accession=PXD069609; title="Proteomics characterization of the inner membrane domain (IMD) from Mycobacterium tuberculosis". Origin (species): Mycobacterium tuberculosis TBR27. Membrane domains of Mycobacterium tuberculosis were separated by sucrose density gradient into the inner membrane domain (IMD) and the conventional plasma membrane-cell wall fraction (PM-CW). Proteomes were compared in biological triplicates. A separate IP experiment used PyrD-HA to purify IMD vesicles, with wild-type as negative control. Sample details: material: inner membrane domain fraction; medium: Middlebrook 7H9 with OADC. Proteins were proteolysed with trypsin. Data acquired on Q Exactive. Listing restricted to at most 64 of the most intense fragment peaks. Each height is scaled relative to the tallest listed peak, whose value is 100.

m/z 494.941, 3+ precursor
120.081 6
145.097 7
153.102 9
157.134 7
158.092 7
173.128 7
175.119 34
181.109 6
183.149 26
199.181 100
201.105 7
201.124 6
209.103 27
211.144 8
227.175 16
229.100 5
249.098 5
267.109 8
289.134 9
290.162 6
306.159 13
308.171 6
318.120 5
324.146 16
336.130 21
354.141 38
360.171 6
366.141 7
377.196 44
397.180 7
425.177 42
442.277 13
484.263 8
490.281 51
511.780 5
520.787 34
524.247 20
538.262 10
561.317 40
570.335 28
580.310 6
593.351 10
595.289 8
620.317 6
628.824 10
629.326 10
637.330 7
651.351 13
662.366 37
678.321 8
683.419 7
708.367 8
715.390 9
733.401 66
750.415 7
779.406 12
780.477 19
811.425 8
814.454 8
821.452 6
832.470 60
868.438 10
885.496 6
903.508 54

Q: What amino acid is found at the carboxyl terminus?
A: Arginine, symbol R.

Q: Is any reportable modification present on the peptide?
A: Nope.

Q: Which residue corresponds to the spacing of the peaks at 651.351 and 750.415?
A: The spacing comes out at 99.064. That corresponds to valine (V), residue mass 99.068.

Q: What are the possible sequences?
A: LISEHAVATALAMR
Reliability: 99%

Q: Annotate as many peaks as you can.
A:
158.092 y1-17
173.128 internal-IS-28
175.119 y1
181.109 internal-HA-28
199.181 a2
201.124 internal-IS
209.103 internal-HA
227.175 b2
249.098 internal-EH-18
267.109 internal-EH
289.134 y2-17
306.159 y2
308.171 internal-HAV
336.130 internal-SEH-18
354.141 internal-SEH
360.171 y3-17
377.196 y3
425.177 internal-SEHA
490.281 y4
511.780 y10-18^2+
520.787 y10^2+
561.317 y5
580.310 b5
620.317 y12-17^2+
628.824 y12^2+
629.326 y12^2+ 13C
651.351 b6
662.366 y6
715.390 y7-18
733.401 y7
750.415 b7
814.454 y8-18
821.452 b8
832.470 y8
885.496 y9-18
903.508 y9

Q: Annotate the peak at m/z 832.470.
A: For m/z 832.470, the assignment is y8: the last 8 residues (VATALAMR), charge 1+.

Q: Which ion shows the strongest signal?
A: The signal at m/z 199.181 corresponds to a2, namely the first 2 residues (LI), charge 1+, minus CO.